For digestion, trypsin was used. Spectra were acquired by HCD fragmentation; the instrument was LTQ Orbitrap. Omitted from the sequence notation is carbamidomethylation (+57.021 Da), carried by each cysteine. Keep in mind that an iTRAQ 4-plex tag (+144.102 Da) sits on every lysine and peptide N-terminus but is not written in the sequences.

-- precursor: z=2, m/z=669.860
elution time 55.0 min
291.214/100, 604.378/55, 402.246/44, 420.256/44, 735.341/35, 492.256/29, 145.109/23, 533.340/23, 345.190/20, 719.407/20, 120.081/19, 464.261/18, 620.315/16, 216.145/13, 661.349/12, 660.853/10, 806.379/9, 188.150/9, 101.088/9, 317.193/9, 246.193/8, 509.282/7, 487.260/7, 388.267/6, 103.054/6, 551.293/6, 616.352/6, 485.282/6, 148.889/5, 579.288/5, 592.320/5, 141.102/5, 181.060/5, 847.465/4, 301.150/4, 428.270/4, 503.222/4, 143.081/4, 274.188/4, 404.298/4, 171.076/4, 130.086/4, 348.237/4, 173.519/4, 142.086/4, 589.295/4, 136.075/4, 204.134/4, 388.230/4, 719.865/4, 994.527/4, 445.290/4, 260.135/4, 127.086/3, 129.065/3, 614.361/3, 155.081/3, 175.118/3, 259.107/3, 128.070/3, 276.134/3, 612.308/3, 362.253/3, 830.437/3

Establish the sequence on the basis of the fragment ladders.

The precursor m/z of 669.860 at charge 2+ translates to a neutral mass of 1337.705 Da.

Take water plus a proton (19.018) as the start and read the y series from the C-terminus:
y1 291.214: +272.196 = K(+144.10)
y2 420.256: +129.042 = E
y3 533.340: +113.084 = L/I
y4 604.378: +71.038 = A
y5 719.407: +115.029 = D
y6 847.465: +128.058 = Q
y7 994.527: +147.062 = F
Whole peptide (MH+) minus the last y ion: 344.19 = tentatively A + E, after taking off the terminal +144.10, order unknown

b series, N-terminal end first, starting from the mass of a proton (1.007):
b1 216.145: +215.138 = A with the terminal +144.10
b2 345.190: +129.045 = E
b3 492.256: +147.066 = F
b4 620.315: +128.059 = Q
b5 735.341: +115.026 = D
b6 806.379: +71.038 = A
What remains between the final b ion and the whole peptide (MH+, less water)? 514.32 = a gap, not read here

Matched peptide: AEFQDALEK. Calculated mass: 1337.707 Da. Note that the steps do not separate L from I.

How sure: almost certain
Matched peaks:
291.214: y1
420.256: y2
533.340: y3
604.378: y4
719.407: y5
847.465: y6
994.527: y7
216.145: b1
345.190: b2
492.256: b3
620.315: b4
735.341: b5
806.379: b6
274.188: y1-NH3
402.246: y2-H2O
830.437: y6-NH3
188.150: a1
317.193: a2
464.261: a3
592.320: a4
660.853: p-H2O(2+)
661.349: p-NH3(2+)
276.134: int. FQ
120.081: F immonium
145.109: whole tag